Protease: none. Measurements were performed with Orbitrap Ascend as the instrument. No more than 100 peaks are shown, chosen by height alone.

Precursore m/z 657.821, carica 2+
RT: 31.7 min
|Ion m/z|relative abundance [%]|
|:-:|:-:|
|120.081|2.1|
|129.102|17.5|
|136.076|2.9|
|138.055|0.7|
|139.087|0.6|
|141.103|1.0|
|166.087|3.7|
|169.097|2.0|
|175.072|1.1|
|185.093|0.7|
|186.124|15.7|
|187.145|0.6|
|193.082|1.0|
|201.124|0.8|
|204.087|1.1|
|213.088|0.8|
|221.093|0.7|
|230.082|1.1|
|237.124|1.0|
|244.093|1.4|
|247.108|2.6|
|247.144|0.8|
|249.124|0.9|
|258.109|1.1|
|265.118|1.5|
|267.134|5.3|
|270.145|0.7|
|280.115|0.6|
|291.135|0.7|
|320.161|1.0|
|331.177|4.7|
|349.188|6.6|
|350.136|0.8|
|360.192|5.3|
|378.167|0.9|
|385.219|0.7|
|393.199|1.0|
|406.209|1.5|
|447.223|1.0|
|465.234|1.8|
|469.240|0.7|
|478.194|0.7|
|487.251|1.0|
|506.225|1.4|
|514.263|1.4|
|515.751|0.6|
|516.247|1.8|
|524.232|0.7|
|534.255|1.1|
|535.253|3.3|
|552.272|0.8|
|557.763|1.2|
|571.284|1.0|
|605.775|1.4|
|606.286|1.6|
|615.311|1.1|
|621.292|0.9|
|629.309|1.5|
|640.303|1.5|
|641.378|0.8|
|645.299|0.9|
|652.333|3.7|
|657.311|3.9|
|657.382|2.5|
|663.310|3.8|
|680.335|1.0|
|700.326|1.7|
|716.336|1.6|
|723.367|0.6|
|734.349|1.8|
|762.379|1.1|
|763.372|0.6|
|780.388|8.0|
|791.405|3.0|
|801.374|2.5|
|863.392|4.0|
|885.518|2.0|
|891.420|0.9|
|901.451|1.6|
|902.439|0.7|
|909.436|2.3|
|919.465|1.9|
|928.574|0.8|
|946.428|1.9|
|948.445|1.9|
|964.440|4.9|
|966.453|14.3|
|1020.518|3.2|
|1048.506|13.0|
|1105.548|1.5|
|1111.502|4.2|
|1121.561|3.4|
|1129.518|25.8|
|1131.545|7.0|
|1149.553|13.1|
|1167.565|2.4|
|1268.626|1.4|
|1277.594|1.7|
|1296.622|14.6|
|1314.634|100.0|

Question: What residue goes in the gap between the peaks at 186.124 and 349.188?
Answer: The gap is 163.064, which matches tyrosine (Y), residue mass 163.063.

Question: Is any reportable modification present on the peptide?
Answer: None to report.

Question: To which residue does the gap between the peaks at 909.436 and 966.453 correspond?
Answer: Observed 57.017, residue mass 57.021, matched to glycine (G).

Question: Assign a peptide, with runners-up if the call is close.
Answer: GKYGEGAKQETF
Certainty: 99%
Could also be: -

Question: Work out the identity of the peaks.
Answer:
166.09	y(1)
267.13	y(2)
524.23	y(4)
652.33	y(5)
723.37	y(6)
780.39	y(7)
909.44	y(8)
966.45	y(9)
1129.52	y(10)
629.31	y(11)^2+
186.12	b(2)
349.19	b(3)
406.21	b(4)
535.25	b(5)
663.31	b(7)
791.41	b(8)
919.47	b(9)
1048.51	b(10)
1149.55	b(11)
249.12	y(2)-H2O
378.17	y(3)-H2O
506.23	y(4)-H2O
762.38	y(7)-H2O
891.42	y(8)-H2O
948.45	y(9)-H2O
1111.50	y(10)-H2O
169.10	b(2)-NH3
331.18	b(3)-H2O
645.30	b(7)-H2O
901.45	b(9)-H2O
902.44	b(9)-NH3
515.75	b(10)-H2O^2+
516.25	b(10)-NH3^2+
1131.55	b(11)-H2O
1020.52	a(10)
1121.56	a(11)
1314.63	precursor
221.09	int YG
244.09	int GEG
258.11	int QE
350.14	int YGE
385.22	int GAKQ
487.25	int KQET
120.08	imm(F)
136.08	imm(Y)

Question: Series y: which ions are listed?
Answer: y1, y2, y4, y5, y6, y7, y8, y9, y10 and y11.

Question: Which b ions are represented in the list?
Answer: b2, b3, b4, b5, b7, b8, b9, b10 and b11.